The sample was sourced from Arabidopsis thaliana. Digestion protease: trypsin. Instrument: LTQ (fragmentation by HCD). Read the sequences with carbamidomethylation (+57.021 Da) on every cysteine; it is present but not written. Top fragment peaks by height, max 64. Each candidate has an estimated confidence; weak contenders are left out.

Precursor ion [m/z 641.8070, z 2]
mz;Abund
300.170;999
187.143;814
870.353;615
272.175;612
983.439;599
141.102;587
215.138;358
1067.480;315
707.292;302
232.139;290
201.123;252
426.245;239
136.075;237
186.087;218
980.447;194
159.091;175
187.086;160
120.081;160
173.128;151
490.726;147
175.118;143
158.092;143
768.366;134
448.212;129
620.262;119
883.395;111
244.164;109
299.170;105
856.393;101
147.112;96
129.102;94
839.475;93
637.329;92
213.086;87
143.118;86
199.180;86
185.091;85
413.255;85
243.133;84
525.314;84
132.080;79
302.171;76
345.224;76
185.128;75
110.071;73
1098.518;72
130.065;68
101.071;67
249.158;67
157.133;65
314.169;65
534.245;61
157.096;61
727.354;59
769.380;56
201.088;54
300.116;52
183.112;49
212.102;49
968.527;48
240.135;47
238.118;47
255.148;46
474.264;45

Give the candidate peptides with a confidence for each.
IWIYSGDTDGR 0.99

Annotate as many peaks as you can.
y_1 at 175.118, y_2 at 232.139, y_4 at 448.212, y_6 at 620.262, y_7 at 707.292, y_8 at 870.353, y_9 at 983.439, b_2 at 300.170, b_3 at 413.255, y_1-NH3 at 158.092, a_2 at 272.175, Y immonium at 136.075, W immonium at 159.091

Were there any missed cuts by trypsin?
The peptide contains none.

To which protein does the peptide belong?
Serine carboxypeptidase-like 35 (SCPL35, Q9LEY1), residues 391 to 401; number of other genes with the same peptide: 2.

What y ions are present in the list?
y1, y2, y4, y6, y7, y8 and y9.